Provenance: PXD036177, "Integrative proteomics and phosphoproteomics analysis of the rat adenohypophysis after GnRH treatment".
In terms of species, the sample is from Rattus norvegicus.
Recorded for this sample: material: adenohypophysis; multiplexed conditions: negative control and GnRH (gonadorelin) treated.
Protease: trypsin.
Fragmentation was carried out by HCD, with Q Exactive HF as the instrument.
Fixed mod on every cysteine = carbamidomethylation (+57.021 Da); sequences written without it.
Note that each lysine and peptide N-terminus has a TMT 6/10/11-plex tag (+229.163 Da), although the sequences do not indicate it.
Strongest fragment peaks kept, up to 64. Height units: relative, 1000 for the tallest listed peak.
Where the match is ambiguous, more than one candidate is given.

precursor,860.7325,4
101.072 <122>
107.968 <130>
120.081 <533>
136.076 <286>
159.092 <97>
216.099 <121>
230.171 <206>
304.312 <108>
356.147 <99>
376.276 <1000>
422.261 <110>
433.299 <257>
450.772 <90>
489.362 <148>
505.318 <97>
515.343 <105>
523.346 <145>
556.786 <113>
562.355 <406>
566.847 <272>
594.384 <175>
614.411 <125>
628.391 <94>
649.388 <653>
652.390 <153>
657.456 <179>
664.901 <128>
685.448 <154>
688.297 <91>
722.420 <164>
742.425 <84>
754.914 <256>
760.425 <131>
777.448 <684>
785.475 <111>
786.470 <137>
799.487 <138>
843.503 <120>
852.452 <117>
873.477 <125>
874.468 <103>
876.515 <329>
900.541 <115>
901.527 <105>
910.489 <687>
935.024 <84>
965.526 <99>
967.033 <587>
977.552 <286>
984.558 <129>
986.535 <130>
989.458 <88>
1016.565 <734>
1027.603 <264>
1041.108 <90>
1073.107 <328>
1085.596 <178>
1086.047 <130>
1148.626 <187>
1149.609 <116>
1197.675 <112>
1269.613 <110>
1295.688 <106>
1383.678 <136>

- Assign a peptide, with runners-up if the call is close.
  {"ILGDM(ox)KPVDNFDLVLFGSQVQSWK": 0.99}

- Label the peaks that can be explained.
  376.276 (y1); 562.355 (y2); 649.388 (y3); 777.448 (y4); 876.515 (y5); 1148.626 (y8); 1295.688 (y9); 628.391 (b4); 566.847 (b6++); 664.901 (b8++); 722.420 (b9++); 910.489 (b12++); 967.033 (b13++); 1016.565 (b14++); 1073.107 (b15++); 760.425 (y4-NH3); 216.099 (int SQ); 688.297 (int PVDNFD); 101.072 (imm. Q); 120.081 (imm. F); 159.092 (imm. W); 230.171 (cleaved tag)

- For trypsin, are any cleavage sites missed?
  None were missed.

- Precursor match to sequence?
  By calculation the m/z is 860.7280, which means an error of +5.2 ppm.

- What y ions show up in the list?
  y1, y2, y3, y4, y5, y8 and y9.